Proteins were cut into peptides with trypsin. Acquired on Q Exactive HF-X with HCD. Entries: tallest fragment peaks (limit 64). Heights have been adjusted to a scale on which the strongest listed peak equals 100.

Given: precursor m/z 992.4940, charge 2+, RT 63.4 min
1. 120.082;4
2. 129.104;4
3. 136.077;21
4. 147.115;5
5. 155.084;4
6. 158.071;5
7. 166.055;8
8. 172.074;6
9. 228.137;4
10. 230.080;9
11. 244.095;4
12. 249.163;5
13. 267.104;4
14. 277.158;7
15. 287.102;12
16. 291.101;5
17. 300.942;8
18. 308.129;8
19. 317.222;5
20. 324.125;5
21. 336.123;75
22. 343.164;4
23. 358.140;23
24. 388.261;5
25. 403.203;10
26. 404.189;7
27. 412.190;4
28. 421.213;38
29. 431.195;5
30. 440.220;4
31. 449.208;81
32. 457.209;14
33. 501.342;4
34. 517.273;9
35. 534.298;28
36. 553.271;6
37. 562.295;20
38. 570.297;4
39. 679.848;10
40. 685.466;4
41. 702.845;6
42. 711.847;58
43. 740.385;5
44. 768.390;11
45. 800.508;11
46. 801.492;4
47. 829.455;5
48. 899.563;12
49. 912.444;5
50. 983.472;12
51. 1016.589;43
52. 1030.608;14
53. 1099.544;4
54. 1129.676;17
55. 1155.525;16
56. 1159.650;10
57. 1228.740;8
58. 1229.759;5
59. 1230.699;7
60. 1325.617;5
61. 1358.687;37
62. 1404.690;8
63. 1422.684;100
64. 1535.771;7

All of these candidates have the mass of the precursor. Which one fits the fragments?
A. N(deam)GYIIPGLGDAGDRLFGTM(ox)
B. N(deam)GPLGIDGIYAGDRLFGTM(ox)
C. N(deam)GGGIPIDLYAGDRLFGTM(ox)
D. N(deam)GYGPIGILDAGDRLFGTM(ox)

Best fit: A
b and y ions matched: 14 for A, 6 for B, 7 for C and 6 for D.

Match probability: 0.95
Identified fragments: 120.082 = imm(F); 136.077 = imm(Y); 155.084 = internal-PG; 166.055 = y1; 228.137 = internal-GLG; 244.095 = internal-GDA; 249.163 = internal-YI-CO; 267.104 = y2; 277.158 = internal-YI; 308.129 = a3; 324.125 = y3; 336.123 = b3; 343.164 = internal-GLGD; 421.213 = a4; 431.195 = b4-H2O; 440.220 = internal-PGLGD; 449.208 = b4; 534.298 = a5; 562.295 = b5; 679.848 = y14-CH4SO^2; 702.845 = y14-H2O^2; 711.847 = y14^2; 740.385 = y6; 768.390 = y15^2; 829.455 = b8; 912.444 = y8; 983.472 = y9; 1155.525 = y11; 1358.687 = y14-CH4SO; 1422.684 = y14; 1535.771 = y15